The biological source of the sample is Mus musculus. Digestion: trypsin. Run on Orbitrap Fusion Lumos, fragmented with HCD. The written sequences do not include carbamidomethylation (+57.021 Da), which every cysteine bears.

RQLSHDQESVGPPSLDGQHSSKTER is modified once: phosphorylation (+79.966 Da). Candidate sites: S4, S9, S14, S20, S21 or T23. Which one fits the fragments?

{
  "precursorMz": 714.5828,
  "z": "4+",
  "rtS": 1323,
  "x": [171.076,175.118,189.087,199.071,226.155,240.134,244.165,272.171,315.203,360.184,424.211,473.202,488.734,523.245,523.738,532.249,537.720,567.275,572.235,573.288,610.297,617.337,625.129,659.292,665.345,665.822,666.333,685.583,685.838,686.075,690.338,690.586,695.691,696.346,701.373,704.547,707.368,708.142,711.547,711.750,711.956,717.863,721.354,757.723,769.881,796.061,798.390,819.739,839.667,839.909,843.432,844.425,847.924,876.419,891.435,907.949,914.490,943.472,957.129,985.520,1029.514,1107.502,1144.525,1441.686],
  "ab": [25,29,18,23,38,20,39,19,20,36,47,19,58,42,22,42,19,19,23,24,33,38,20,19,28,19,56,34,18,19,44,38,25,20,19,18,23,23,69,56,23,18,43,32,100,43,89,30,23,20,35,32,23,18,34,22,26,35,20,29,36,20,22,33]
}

Localized to S4: RQLS[Phospho]HDQESVGPPSLDGQHSSKTER. Ion(s) b7(2+) at 473.202, b8(2+) at 537.720 and y17(2+) at 891.435: match for S4, no match for S9. Placement on S4 fits y13(2+) at 721.354, y14(2+) at 769.881 and y15(2+) at 798.390; placement on S14 does not. y13(2+) at 721.354, y14(2+) at 769.881 and y15(2+) at 798.390 will fit S4 but will not fit S20.

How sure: 99%
Labelled peaks:
y1 175.118
b6-H3PO4(2+) 360.184
b7-H3PO4(2+) 424.211
b7(2+) 473.202
b8-H3PO4(2+) 488.734
b9-H3PO4(2+) 532.249
b8(2+) 537.720
internal PPSLDG 567.275
b9-H2O(2+) 572.235
b11-H3PO4(2+) 610.297
y6-NH3 690.338
y6 707.368
y13(2+) 721.354
y14(2+) 769.881
y15(2+) 798.390
y7 844.425
y16(2+) 847.924
y17(2+) 891.435
y9 1029.514
y10 1144.525
y13 1441.686